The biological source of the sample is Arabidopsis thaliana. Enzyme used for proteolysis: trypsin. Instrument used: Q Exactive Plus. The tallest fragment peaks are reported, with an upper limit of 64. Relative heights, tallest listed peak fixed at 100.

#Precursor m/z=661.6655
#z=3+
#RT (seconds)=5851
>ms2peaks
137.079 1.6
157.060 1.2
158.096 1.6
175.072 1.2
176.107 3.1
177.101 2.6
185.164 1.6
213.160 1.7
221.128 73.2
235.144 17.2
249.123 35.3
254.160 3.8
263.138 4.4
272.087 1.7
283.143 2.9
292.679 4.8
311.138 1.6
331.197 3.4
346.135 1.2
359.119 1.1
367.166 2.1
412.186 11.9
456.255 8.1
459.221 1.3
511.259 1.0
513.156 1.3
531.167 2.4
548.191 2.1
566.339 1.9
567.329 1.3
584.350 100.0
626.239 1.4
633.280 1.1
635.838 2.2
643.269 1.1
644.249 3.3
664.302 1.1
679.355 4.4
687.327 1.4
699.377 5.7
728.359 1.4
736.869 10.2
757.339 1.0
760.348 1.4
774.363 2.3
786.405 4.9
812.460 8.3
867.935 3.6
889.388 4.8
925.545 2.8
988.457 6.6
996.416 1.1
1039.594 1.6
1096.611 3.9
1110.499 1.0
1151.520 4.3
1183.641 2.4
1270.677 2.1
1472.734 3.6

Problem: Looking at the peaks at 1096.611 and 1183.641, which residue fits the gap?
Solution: The two peaks differ by 87.030; this matches serine (S), residue mass 87.032.

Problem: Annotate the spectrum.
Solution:
y3	331.20
y5	584.35
y5++	292.68
y6	699.38
y7	812.46
y8	925.55
y9	1039.59
y10	1096.61
y11	1183.64
y12	1270.68
y12++	635.84
y13++	679.36
y14	1472.73
y14++	736.87
y15++	786.41
y16++	867.94
b2	249.12
b3	412.19
b4	511.26
y5-H2O	566.34
y5-NH3	567.33
y14-NH3++	728.36
a2	221.13
internal SS-H2O	157.06
internal SS	175.07
internal YV-CO	235.14
internal PR	254.16
internal YV	263.14
internal FY-CO	283.14
internal FY	311.14
internal SSGN	346.14

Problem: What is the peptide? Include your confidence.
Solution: TFYVN[+0.9840]SSSGNILDPRPSK
Confidence: very strong, 99%
Close rivals: none

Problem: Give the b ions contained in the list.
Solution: b2, b3 and b4.

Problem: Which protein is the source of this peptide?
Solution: Clustered mitochondria protein (FMT, F4J5S1), residues 312 to 329; the same sequence is also encoded elsewhere (other genes: 5).

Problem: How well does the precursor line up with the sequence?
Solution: The computed m/z is 661.6654; the error is therefore +0.1 ppm.

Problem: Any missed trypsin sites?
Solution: No missed sites.